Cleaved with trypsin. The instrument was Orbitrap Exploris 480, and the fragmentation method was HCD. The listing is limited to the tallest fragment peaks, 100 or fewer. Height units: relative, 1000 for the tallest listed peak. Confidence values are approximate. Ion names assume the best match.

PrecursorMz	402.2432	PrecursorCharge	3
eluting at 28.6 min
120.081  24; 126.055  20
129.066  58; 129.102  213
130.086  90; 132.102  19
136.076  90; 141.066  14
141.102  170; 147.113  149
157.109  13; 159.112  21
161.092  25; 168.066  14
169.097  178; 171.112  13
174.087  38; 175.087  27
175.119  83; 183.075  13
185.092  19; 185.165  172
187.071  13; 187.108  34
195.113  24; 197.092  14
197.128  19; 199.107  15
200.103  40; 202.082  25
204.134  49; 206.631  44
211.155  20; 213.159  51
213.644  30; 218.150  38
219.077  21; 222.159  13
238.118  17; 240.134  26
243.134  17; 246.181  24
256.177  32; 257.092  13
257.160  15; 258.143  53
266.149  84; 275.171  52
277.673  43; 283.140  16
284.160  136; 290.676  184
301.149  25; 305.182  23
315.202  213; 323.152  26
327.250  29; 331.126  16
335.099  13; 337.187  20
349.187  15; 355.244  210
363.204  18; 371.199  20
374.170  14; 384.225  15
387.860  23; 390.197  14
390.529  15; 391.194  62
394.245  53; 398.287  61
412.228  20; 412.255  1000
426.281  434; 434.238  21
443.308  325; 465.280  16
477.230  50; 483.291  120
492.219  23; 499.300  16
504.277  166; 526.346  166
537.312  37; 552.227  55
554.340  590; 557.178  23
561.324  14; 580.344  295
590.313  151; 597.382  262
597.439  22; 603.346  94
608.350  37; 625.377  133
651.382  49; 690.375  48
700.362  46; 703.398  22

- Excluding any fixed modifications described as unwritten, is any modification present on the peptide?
  Modifications to report: none.

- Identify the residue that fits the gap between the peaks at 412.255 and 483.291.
  Between the peaks lies a gap of 71.036, matching alanine (A), for which the residue mass is 71.037.

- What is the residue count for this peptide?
  12 amino acid residues.

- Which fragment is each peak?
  [(120.081, "b2-NH3++"), (129.102, "y1-H2O"), (130.086, "y1-NH3"), (141.102, "int. AP-CO"), (147.113, "y1"), (169.097, "int. AP"), (171.112, "int. VA"), (195.113, "int. PP"), (200.103, "int. AQ"), (206.631, "y4++"), (213.644, "b4++"), (218.150, "y2"), (240.134, "int. APA"), (256.177, "b2"), (266.149, "int. PAP"), (277.673, "b5++"), (290.676, "y6++"), (315.202, "y3"), (327.250, "a3"), (337.187, "int. APAP"), (355.244, "b3"), (363.204, "int. PAPP"), (394.245, "y4-H2O"), (398.287, "a4"), (412.255, "y4"), (426.281, "b4"), (434.238, "int. PAPPA"), (483.291, "y5"), (526.346, "a5"), (537.312, "b5-NH3"), (554.340, "b5"), (580.344, "y6"), (597.382, "a6"), (608.350, "b6-NH3"), (625.377, "b6"), (651.382, "y7")]

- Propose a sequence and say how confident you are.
  RVVAQAPAPPAK
Estimated confidence: 99%
Other possibilities: none close

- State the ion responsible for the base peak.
  The ion y4 gives the peak at m/z 412.255; it corresponds to the last 4 residues (PPAK), charge 1+.

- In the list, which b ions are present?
  b2, b3, b4, b5 and b6.

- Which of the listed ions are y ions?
  y1, y2, y3, y4, y5, y6 and y7.

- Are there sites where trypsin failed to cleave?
  1, after R1.